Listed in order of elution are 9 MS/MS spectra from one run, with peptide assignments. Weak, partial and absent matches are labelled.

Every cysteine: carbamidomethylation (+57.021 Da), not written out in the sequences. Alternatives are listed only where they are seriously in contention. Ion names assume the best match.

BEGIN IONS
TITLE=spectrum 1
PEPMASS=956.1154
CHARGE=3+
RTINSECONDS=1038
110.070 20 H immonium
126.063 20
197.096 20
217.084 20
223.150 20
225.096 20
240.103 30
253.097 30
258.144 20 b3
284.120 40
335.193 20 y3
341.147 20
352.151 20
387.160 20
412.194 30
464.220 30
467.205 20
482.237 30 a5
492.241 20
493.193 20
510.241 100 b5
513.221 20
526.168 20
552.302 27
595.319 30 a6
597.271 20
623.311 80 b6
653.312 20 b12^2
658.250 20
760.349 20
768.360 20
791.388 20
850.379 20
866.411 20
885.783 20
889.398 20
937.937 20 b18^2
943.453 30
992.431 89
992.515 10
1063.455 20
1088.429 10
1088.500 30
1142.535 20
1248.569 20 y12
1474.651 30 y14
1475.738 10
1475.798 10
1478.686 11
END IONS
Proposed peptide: ASVDHIPAKEQESPEGQAPSTDQETSK
How sure: 90%
Chemical formula: C118H188N34O49
Mass error: -0.7 ppm
Protein match: Uncharacterized protein (U3KPB9)
Neutral mass: 2865.324 Da

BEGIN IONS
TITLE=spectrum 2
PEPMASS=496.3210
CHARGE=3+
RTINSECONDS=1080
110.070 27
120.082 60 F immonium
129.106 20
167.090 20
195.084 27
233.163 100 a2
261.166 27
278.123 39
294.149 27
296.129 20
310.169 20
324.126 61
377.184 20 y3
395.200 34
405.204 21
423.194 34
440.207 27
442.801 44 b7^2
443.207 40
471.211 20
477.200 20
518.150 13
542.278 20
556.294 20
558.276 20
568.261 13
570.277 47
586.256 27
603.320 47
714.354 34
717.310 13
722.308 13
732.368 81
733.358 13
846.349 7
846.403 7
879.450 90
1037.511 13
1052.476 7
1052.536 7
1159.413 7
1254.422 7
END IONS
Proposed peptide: FLIKRLLLIPNF
How sure: 60%
Neutral mass: 1485.941 Da

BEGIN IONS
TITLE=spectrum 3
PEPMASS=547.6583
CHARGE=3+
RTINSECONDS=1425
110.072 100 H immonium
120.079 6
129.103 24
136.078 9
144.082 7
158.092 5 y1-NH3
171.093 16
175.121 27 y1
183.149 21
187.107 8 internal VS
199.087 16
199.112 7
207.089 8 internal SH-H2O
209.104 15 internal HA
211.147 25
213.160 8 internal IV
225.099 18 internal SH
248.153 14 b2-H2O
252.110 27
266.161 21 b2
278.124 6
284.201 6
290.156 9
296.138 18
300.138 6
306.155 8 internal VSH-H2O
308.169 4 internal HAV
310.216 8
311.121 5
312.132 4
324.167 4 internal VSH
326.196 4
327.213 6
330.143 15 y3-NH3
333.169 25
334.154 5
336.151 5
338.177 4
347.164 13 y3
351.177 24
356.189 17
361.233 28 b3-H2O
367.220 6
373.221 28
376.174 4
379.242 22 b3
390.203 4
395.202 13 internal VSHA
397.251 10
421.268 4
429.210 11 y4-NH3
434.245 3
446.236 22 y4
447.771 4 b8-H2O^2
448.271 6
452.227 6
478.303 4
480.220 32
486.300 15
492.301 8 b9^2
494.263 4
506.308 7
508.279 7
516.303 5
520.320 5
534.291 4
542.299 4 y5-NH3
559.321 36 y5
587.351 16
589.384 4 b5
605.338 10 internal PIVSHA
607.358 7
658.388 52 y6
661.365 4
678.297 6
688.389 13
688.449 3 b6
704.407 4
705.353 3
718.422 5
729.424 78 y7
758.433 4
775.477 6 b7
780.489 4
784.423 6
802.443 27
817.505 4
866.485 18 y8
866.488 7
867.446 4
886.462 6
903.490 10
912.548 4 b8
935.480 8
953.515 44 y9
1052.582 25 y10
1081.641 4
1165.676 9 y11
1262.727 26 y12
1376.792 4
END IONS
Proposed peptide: HKIPIVSHAVLVGDR
How sure: 99%
Chemical formula: C74H125N23O19
Mass error: +0.5 ppm
Protein match: Long-chain-fatty-acid--CoA ligase ACSBG2 (ACSBG2, G1SYQ7)
Neutral mass: 1639.953 Da

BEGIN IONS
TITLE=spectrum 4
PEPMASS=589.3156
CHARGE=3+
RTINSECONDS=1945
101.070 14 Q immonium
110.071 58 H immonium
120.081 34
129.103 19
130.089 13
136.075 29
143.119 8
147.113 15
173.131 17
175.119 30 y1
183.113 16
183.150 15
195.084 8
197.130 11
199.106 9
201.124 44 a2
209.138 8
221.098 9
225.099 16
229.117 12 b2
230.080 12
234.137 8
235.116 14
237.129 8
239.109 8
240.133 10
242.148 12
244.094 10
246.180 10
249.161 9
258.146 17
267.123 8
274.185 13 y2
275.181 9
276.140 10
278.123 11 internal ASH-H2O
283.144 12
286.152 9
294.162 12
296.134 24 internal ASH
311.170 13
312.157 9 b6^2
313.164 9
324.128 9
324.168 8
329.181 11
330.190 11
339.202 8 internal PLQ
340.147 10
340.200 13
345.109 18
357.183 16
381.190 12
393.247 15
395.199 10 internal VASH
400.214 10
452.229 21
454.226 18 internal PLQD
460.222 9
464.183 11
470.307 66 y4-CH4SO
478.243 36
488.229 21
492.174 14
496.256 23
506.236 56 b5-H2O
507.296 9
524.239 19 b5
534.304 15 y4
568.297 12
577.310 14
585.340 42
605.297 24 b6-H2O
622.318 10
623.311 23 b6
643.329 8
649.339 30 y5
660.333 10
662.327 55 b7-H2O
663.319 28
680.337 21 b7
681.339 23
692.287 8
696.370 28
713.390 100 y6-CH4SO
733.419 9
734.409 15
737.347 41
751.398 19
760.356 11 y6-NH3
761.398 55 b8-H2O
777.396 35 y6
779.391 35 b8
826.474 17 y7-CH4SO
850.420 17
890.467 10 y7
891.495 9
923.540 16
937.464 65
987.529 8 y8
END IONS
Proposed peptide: EVASHVGVPLQDLM(ox)VR
How sure: 99%
Chemical formula: C76H128N22O24S
Mass error: +3.2 ppm
Protein match: Aspartyl aminopeptidase (DNPEP, G1T3E6)
Neutral mass: 1764.925 Da
Likely interfering peptide: AGISLNDNFVK (2+), giving 147.113: y1 | 242.148: b3 | 246.180: y2 | 329.181: b4 | 393.247: y3 | 622.318: y5

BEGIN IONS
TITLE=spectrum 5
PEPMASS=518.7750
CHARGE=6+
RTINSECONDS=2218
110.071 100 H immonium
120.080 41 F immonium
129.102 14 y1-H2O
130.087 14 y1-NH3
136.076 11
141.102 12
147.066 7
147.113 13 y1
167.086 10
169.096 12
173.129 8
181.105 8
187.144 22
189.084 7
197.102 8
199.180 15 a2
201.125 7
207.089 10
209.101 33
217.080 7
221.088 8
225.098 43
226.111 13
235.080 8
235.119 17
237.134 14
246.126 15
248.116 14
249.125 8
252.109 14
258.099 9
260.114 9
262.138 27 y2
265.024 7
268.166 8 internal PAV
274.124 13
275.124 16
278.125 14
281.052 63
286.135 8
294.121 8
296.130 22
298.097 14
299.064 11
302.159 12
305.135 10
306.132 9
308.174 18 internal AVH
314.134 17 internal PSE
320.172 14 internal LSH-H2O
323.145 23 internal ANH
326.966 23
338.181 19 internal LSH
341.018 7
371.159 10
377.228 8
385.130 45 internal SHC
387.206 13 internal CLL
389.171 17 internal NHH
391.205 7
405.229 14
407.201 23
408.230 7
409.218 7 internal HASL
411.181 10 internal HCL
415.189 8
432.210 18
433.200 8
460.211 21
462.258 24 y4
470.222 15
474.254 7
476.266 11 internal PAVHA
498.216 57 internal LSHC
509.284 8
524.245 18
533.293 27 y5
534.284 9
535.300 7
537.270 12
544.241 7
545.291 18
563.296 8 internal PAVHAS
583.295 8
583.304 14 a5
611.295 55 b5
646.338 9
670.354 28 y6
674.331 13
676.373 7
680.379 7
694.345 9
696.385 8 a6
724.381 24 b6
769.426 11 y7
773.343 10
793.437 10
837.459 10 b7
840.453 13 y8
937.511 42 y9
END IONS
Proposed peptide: LLSHCLLVTLANHHPSEFTPAVHASLDK
How sure: 90%
Chemical formula: C139H219N39O40S
Mass error: +1.3 ppm
Neutral mass: 3106.606 Da

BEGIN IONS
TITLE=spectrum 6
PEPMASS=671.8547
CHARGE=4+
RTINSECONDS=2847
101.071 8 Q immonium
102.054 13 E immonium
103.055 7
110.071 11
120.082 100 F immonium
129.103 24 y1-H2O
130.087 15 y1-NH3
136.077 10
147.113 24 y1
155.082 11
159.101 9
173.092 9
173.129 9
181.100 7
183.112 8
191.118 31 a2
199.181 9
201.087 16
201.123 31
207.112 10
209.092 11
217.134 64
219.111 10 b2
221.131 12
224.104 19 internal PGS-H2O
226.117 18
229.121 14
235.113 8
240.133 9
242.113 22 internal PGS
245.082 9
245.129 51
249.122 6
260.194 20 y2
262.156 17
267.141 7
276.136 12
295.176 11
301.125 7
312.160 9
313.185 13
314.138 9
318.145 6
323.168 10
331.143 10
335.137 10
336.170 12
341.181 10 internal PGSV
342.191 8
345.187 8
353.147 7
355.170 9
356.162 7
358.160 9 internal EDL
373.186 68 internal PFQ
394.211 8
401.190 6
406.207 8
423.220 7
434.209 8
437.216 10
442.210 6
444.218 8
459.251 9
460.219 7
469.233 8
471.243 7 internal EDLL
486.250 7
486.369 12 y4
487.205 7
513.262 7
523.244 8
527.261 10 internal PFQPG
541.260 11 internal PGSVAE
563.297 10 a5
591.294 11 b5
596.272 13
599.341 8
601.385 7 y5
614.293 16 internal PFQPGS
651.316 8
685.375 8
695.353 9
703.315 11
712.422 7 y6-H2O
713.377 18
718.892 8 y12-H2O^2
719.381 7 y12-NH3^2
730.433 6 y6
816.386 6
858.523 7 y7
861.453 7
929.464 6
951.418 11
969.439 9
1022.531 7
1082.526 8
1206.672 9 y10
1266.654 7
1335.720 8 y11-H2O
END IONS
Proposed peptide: AFPFQPGSVAEVTFSFNKEDLLIK
How sure: 90%
Chemical formula: C127H190N28O36
Mass error: -0.0 ppm
Protein match: Galectin (LGALS1, G1TPZ1)
Neutral mass: 2683.390 Da

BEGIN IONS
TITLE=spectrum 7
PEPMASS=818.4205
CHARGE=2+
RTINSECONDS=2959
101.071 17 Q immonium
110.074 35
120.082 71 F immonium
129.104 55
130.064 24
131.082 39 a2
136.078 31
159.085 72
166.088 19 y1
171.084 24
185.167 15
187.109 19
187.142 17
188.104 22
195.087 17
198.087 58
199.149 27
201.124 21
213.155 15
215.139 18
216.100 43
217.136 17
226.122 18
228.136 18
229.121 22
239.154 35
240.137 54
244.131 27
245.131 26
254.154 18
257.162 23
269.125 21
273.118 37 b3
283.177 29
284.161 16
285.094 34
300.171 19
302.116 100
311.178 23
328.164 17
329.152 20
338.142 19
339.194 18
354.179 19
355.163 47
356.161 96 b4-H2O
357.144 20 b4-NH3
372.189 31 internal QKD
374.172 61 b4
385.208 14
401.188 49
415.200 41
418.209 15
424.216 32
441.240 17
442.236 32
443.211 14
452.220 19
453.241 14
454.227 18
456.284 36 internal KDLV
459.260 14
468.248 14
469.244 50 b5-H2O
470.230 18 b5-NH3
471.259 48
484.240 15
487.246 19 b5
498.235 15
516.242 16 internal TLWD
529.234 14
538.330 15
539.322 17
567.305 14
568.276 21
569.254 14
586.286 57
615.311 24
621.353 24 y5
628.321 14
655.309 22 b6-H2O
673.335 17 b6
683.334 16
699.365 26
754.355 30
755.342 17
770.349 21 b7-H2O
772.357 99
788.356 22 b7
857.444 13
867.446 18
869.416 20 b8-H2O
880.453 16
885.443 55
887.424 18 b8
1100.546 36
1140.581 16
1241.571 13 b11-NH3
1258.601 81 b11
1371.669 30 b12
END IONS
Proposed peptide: SANTLWDVQKDLVF
How sure: 99%
Chemical formula: C75H114N18O23
Mass error: -2.4 ppm
Protein match: L-lactate dehydrogenase (LDHC, G1TIS1)
Neutral mass: 1634.826 Da

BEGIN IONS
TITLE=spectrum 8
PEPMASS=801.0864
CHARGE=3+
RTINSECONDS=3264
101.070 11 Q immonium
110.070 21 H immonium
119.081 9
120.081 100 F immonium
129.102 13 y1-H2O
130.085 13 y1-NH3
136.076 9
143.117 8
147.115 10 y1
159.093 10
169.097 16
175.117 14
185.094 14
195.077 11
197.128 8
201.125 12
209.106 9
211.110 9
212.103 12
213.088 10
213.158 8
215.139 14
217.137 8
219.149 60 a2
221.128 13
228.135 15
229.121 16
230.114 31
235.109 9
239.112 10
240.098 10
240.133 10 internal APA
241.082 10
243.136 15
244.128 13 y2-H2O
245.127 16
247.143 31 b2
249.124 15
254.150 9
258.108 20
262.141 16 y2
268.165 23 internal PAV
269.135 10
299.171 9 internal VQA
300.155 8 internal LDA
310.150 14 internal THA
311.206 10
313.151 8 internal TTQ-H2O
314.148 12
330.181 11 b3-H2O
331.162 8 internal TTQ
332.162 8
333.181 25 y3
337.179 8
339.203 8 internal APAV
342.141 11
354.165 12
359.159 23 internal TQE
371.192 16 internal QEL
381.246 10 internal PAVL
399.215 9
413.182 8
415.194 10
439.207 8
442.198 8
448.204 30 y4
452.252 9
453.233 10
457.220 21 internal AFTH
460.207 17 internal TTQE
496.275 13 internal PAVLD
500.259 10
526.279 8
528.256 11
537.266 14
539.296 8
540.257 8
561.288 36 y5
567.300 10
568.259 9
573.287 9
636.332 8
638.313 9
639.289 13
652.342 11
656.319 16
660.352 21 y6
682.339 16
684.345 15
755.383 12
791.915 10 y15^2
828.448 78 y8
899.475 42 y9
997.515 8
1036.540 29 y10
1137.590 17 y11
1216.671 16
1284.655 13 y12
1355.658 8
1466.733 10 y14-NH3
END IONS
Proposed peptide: VFTTQELVQAFTHAPAVLDADK
How sure: 99%
Chemical formula: C109H169N27O34
Mass error: +2.0 ppm
Protein match: Activator of HSP90 ATPase activity 1 (G1SFE9)
Neutral mass: 2400.237 Da

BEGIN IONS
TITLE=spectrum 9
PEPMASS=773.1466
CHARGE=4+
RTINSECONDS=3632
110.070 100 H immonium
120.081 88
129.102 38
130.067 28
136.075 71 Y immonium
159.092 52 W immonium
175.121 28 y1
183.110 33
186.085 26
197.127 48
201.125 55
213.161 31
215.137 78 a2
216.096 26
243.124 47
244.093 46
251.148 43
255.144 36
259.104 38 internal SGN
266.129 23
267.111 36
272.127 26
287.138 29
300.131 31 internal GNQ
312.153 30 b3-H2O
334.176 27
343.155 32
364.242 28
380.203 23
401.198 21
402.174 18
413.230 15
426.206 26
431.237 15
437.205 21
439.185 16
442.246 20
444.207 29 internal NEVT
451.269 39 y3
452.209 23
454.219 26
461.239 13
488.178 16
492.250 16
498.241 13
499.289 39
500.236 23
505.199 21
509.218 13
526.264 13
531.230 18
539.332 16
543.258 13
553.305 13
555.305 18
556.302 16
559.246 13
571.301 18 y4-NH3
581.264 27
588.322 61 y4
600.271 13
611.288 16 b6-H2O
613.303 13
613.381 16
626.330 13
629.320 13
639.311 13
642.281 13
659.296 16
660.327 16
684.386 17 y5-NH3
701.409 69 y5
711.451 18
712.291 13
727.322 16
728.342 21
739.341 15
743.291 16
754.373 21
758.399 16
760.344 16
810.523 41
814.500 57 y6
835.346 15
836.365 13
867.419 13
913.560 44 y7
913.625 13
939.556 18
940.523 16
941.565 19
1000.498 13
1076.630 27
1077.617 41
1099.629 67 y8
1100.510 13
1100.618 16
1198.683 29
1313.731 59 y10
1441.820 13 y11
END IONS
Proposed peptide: EISGNQYVNEVTNAEKDVWVIIHLYR
How sure: 90%
Chemical formula: C139H213N37O43
Mass error: -1.5 ppm
Protein match: Phosducin like 2 (PDCL2, G1STH9)
Neutral mass: 3088.557 Da

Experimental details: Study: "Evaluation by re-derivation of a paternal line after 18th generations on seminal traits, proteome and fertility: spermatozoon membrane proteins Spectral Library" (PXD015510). The biological material was derived from Oryctolagus cuniculus cuniculus. Conditions of this sample: strain: paternal line R; material: spermatozoa. Digestion enzyme: trypsin. Acquired on TripleTOF 5600.